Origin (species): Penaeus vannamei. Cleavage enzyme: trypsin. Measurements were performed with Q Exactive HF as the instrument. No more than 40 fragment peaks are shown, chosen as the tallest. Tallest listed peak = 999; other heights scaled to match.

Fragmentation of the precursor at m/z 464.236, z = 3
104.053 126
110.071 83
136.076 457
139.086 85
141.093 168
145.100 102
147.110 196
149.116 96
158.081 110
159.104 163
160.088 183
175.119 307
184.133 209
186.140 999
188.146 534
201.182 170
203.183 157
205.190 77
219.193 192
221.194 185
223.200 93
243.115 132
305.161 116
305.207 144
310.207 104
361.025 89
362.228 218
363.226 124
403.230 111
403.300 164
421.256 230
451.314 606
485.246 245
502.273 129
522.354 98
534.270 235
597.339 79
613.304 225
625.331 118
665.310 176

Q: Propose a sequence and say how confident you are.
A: {"RVNDQLMMVER": "high"}

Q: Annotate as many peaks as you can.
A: 175.119 y1; 403.230 y3; 534.270 y4; 665.310 y5; 485.246 b4; 613.304 b5; 104.053 imm(M)